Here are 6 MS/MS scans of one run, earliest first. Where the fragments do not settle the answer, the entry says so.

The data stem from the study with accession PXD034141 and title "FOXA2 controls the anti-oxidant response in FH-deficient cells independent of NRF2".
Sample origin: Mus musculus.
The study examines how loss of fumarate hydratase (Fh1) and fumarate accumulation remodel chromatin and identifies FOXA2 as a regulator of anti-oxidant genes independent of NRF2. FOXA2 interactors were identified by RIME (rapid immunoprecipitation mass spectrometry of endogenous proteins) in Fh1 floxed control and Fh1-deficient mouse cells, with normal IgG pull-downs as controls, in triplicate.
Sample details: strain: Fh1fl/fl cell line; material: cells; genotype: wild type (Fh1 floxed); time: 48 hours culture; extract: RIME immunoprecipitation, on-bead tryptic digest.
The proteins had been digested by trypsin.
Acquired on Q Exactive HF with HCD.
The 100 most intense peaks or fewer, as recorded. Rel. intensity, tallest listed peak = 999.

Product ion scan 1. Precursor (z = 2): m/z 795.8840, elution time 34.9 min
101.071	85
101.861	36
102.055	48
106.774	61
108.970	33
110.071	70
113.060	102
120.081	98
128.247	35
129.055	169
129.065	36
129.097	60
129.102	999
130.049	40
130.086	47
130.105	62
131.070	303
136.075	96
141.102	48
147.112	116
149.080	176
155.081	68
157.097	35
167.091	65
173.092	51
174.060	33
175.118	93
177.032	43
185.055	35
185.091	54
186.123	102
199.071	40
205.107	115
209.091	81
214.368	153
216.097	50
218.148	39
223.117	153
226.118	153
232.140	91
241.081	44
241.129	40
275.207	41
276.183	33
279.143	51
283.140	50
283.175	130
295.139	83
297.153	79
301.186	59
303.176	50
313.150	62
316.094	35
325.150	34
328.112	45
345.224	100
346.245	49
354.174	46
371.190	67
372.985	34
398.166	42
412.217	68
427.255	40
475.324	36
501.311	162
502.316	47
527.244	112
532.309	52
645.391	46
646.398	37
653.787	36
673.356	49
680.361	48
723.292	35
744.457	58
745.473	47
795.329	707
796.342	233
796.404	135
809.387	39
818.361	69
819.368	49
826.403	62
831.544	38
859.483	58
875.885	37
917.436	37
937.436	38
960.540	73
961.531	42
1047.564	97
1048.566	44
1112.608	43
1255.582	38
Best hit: DDPSQSTN[Deamidated]VLGEAKK with an M+1 precursor, 90%
Mods: deamidation on N8
Theoretical neutral mass: 1588.7580 Da
Protein match: Immunoglobulin G-binding protein A (spa, P38507)
Position in protein: 131-145
Neutral mass: 1589.753 Da (M+1 peak)
Fragment annotation: y(1) +K 147.112 | y(2) +K 275.207 | y(3) +A 346.245 | y(5) +GE 532.309 | y(6) +L 645.391 | y(7) +V 744.457 | y(8) +N[Deamidated] 859.483 | y(9) +T 960.540 | y(10) +S 1047.564 | y(13)++ +PSQ 680.361 | b(3) +DDP 328.112 | y(1)-H2O 129.102 | y(1)-NH3 130.086 | immonium Q 101.071 | immonium E 102.055 | y(1)-H2O 13C 130.105 | y(6) 13C 646.398 | y(10) 13C 1048.566

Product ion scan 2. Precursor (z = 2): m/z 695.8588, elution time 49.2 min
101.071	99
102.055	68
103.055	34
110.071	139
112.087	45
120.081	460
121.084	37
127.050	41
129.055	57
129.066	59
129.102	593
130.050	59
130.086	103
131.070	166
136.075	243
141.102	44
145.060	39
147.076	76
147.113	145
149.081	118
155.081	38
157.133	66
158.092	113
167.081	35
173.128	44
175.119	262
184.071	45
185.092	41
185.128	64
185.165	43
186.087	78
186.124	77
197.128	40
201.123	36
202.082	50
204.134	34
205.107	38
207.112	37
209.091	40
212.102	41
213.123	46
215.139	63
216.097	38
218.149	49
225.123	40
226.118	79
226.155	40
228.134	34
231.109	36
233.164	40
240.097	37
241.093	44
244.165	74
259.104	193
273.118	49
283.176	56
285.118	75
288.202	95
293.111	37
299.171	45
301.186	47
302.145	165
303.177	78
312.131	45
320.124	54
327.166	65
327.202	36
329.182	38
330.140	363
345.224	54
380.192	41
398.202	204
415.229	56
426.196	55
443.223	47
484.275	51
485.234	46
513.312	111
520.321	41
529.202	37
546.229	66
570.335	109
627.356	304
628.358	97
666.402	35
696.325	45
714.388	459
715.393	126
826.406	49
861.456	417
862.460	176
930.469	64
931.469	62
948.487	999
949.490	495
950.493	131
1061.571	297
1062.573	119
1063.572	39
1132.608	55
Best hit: GSNALSFSGGPGALR, 99%
Mods: none
Theoretical neutral mass: 1389.7001 Da
Protein match: Keratin, type II cytoskeletal 7 (Krt7, Q9DCV7)
Position in protein: 427-441
Neutral mass: 1389.703 Da
Fragment annotation: y(1) +R 175.119 | y(2) +L 288.202 | y(5) +PGA 513.312 | y(6) +G 570.335 | y(7) +G 627.356 | y(8) +S 714.388 | y(9) +F 861.456 | y(10) +S 948.487 | y(11) +L 1061.571 | y(12) +A 1132.608 | b(2) +GS 145.060 | b(3) +N 259.104 | b(4) +A 330.140 | b(5) +L 443.223 | y(1)-NH3 158.092 | y(10)-H2O 930.469 | b(2)-H2O 127.050 | b(3)-H2O 241.093 | b(4)-H2O 312.131 | b(5)-NH3 426.196 | a(3) 231.109 | a(4) 302.145 | a(5) 415.229 | GA-CO internal 101.071 | GA internal 129.066 | GP internal 155.081 | AL-CO internal 157.133 | LS-CO internal 173.128 | SN-H2O internal 184.071 | AL internal 185.128 | NA internal 186.087 | LS internal 201.123 | SN internal 202.082 | GGP internal 212.102 | PGA internal 226.118 | SNA internal 273.118 | NAL internal 299.171 | immonium R-NH3 112.087 | immonium F 120.081 | immonium F 13C 121.084 | y(7) 13C 628.358 | y(8) 13C 715.393 | y(9) 13C 862.460 | y(10)-H2O 13C 931.469 | y(10) 13C 949.490 | y(10) 13C2 950.493 | y(11) 13C 1062.573 | y(11) 13C2 1063.572

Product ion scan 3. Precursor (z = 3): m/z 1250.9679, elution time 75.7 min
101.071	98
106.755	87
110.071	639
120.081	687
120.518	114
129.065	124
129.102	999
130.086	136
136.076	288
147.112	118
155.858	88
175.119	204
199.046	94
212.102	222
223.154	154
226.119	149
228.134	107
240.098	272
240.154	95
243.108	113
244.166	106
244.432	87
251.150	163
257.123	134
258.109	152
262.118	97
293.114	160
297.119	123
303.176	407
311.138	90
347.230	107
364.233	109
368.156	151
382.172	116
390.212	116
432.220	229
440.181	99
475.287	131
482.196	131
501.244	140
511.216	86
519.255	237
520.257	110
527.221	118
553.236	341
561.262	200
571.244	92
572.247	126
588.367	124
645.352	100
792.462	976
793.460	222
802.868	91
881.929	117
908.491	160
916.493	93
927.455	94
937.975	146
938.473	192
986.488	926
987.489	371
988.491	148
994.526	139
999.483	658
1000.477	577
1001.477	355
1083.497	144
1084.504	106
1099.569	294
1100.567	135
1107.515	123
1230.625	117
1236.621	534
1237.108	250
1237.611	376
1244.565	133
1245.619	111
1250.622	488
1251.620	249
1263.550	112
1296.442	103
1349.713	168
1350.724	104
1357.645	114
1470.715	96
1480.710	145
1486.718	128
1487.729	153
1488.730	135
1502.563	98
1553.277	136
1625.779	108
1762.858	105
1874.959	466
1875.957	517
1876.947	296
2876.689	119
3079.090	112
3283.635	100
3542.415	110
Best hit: FNKEQQNAFYEILHLPN[Deamidated]LTEEQRNGFIQSLK with an M+1 precursor, 70%; alternatively FNKEQQNAFYEILHLPNLTEEQ[Deamidated]RNGFIQSLK with an M+1 precursor, 20%
Protein match: Immunoglobulin G-binding protein A (spa, P38507)
Position in protein: 274-304
Neutral mass: 3749.882 Da (M+1 peak)
Fragment annotation (top candidate): y(1) +K 147.112 | y(3) +SL 347.230 | y(4) +Q 475.287 | y(5) +I 588.367 | y(7) +GF 792.462 | y(16) 1874.959 | y(16)++ 937.975 | y(17)++ +L 994.526 | b(2) +FN 262.118 | b(3) +K 390.212 | b(4) +E 519.255 | b(9) 1107.515 | b(13) 1625.779 | b(14) +H 1762.858 | b(14)++ 881.929 | b(15)++ +L 938.473 | y(1)-H2O 129.102 | y(1)-NH3 130.086 | b(4)-H2O 501.244 | b(24)-H2O++ 1470.715 | ILH internal 364.233 | FYE internal 440.181 | AFYE internal 511.216 | immonium Q 101.071 | immonium H 110.071 | immonium F 120.081 | immonium Y 136.076 | b(4) 13C 520.257 | y(7) 13C 793.460 | y(16) 13C 1875.957 | y(16) 13C2 1876.947

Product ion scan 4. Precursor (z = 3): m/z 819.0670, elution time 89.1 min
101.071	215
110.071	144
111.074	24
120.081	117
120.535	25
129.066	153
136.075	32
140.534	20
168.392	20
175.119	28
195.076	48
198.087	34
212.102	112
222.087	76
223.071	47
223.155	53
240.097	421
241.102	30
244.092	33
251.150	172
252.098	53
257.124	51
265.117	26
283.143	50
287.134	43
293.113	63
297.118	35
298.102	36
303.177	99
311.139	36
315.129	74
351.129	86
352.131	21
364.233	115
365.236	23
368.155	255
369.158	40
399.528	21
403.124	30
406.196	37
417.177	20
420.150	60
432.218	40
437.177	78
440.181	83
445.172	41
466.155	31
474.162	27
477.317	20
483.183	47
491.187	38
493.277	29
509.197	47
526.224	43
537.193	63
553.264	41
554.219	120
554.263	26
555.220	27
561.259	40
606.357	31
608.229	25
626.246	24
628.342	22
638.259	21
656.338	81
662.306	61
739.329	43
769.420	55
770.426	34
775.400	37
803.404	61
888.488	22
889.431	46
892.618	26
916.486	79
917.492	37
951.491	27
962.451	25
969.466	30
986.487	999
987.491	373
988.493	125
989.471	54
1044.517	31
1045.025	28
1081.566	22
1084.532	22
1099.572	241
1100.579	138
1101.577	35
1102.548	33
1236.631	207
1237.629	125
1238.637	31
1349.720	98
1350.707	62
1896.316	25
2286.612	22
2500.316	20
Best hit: EQQN[Ammonia-loss]AFYEILHLPNLTEEQR, 50%; alternatively EQQ[Ammonia-loss]NAFYEILHLPNLTEEQR, 10%; alternatively EQ[Ammonia-loss]QNAFYEILHLPNLTEEQR, 10%
Neutral mass: 2454.179 Da
Fragment annotation (top candidate): y(1) +R 175.119 | y(2) +Q 303.177 | y(3) +E 432.218 | y(4) +E 561.259 | y(5) +T 662.306 | y(6) +L 775.400 | y(7) +N 889.431 | y(8) +P 986.487 | y(9) +L 1099.572 | y(10) +H 1236.631 | y(11) +L 1349.720 | y(15)++ 951.491 | b(4) 483.183 | b(5) +A 554.219 | y(8)-NH3 969.466 | y(9)-H2O 1081.566 | b(2)-H2O 240.097 | b(3)-H2O 368.155 | b(4)-NH3 466.155 | b(5)-NH3 537.193 | a(5) 526.224 | PN internal 212.102 | LH-CO internal 223.155 | LH internal 251.150 | QQ internal 257.124 | YE-CO internal 265.117 | FY-CO internal 283.143 | YE internal 293.113 | QN[Ammonia-loss]A internal 297.118 | FY internal 311.139 | ILH internal 364.233 | YEI internal 406.196 | FYE internal 440.181 | ILHL internal 477.317 | EILH internal 493.277 | FYEI internal 553.264 | immonium Q 101.071 | immonium H 110.071 | immonium F 120.081 | immonium Y 136.075 | immonium H 13C 111.074 | b(2)-H2O 13C 241.102 | ILH internal 13C 365.236 | b(3)-H2O 13C 369.158 | FYEI internal 13C 554.263 | b(5) 13C 555.220 | y(8) 13C 987.491 | y(8) 13C2 988.493 | y(9) 13C 1100.579 | y(9) 13C2 1101.577 | y(10) 13C 1237.629 | y(10) 13C2 1238.637

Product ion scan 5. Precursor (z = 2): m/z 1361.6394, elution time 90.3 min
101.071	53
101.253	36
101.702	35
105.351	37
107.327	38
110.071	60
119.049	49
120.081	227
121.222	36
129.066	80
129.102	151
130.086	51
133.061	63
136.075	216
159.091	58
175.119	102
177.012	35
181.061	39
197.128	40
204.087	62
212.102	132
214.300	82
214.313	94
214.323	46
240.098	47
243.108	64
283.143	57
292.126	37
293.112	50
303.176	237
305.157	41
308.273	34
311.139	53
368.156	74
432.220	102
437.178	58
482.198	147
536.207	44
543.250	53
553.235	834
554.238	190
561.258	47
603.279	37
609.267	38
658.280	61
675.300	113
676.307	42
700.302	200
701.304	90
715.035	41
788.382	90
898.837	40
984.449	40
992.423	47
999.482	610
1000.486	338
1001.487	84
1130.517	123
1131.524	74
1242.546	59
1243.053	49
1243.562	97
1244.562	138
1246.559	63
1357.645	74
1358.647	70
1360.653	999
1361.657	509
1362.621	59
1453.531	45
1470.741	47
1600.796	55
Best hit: NKEQQNAFYEILNMPNLNEEQR, 98%
Mods: none
Theoretical neutral mass: 2721.2817 Da
Protein match: Immunoglobulin G-binding protein A (spa, P38507)
Position in protein: 159-180
Neutral mass: 2721.264 Da
Fragment annotation: y(1) +R 175.119 | y(2) +Q 303.176 | y(3) +E 432.220 | y(4) +E 561.258 | y(5) +N 675.300 | y(6) +L 788.382 | y(8) +PN 999.482 | y(9) +M 1130.517 | y(10) +N 1244.562 | y(11) +L 1357.645 | y(12) +I 1470.741 | y(4)-H2O 543.250 | y(5)-NH3 658.280 | immonium Q 101.071 | immonium F 120.081 | immonium Y 136.075 | y(5) 13C 676.307 | y(8) 13C 1000.486 | y(8) 13C2 1001.487 | y(9) 13C 1131.524 | y(11) 13C 1358.647

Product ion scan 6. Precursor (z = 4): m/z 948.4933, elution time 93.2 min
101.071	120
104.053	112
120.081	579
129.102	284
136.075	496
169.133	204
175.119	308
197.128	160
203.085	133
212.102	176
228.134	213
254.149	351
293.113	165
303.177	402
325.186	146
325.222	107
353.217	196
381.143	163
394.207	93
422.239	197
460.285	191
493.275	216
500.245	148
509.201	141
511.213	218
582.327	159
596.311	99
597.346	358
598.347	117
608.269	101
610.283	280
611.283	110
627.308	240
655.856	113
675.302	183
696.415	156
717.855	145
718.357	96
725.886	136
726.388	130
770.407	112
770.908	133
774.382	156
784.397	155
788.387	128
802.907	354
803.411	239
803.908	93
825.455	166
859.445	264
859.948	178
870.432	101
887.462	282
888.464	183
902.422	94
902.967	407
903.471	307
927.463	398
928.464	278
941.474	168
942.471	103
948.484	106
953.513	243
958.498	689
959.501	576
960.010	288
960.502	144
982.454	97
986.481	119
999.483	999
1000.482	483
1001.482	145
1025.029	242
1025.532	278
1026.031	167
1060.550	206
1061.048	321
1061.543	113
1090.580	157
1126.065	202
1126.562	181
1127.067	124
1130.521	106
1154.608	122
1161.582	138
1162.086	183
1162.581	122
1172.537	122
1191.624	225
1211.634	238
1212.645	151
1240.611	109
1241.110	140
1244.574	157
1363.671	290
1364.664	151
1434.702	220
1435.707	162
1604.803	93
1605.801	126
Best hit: unassigned
Neutral mass: 3789.944 Da